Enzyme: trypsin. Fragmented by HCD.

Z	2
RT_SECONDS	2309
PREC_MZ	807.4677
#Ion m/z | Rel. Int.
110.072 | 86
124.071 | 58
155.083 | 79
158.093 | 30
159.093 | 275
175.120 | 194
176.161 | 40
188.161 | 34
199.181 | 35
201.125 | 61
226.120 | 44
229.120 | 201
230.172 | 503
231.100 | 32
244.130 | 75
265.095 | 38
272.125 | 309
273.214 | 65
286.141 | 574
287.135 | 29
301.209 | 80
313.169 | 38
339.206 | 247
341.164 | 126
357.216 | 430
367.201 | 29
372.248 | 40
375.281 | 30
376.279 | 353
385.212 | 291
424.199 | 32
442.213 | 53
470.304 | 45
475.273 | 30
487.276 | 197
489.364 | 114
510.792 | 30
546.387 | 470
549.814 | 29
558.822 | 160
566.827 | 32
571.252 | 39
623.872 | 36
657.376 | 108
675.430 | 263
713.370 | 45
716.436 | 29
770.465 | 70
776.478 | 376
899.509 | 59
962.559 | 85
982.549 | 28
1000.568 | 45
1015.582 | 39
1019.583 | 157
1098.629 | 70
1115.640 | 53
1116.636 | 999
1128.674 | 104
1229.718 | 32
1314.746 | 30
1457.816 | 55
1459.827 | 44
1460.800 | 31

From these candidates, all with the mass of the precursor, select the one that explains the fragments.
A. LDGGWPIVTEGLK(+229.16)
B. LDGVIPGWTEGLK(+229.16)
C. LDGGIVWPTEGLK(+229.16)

Choose B, LDGVIPGWTEGLK(+229.16). Matches (b and y ions) = 7 for A, 13 for B and 7 for C.

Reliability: high, 99%
Peak assignments: 376.279 [y1+], 489.364 [y2+], 546.387 [y3+], 675.430 [y4+], 776.478 [y5+], 962.559 [y6+], 1019.583 [y7+], 1116.636 [y8+], 558.822 [y8++], 1229.718 [y9+], 229.120 [b2+], 286.141 [b3+], 385.212 [b4+], 1098.629 [y8-H2O+], 549.814 [y8-H2O++], 367.201 [b4-H2O+], 201.125 [a2+], 357.216 [a4+], 155.083 [int PG], 231.100 [int TE], 272.125 [int DGV], 341.164 [int PGW], 442.213 [int PGWT], 159.093 [Imm-W], 230.172 [whole tag]